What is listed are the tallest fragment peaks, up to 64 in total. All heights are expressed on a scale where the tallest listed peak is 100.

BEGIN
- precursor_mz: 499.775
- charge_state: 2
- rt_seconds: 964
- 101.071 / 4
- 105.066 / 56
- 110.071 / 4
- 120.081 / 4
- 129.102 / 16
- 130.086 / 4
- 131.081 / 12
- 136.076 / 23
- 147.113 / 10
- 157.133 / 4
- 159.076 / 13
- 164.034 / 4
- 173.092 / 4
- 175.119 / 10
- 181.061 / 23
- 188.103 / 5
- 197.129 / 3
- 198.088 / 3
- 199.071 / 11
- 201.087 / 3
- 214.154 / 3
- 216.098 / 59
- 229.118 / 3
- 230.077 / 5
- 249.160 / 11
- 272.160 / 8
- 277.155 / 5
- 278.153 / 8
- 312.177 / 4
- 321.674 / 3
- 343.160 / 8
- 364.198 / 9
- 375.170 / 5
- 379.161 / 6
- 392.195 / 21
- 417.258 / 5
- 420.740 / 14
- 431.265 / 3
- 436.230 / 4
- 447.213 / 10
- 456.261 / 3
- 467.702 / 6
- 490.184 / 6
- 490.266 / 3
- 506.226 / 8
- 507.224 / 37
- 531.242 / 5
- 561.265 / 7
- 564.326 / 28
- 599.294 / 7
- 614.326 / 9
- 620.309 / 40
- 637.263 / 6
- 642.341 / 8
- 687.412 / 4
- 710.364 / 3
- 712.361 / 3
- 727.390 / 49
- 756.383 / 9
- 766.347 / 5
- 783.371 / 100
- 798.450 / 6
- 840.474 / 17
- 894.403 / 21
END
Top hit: SALYFNRK, secure, 99%
Mods: none | Bond coverage: 6 of 7 | From protein: TonB-dependent receptor plug (Celly_0153, F0RGG3) | Organism: Cellulophaga lytica | Specificity: one end was not made by the enzyme | Order not fixed by the main ion series: N6-R7
Fragment ions:
120.081 → imm F
129.102 → y1-H2O
130.086 → y1-NH3
131.081 → a2
136.076 → imm Y
147.113 → y1
159.076 → b2
272.160 → b3
364.198 → y5^2+
417.258 → y3
420.740 → y6^2+
456.261 → y7^2+
564.326 → y4
710.364 → y5-NH3
727.390 → y5
840.474 → y6

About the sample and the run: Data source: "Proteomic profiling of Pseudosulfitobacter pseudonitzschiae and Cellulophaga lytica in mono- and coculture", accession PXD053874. Species listed for the study: Cellulophaga lytica and Pseudosulfitobacter pseudonitzschiae. Sample conditions: material: cells from agar colonies; medium: RMAR agar (1.2% agar). The peptides result from digestion with trypsin. Setup: Orbitrap Exploris 480, HCD.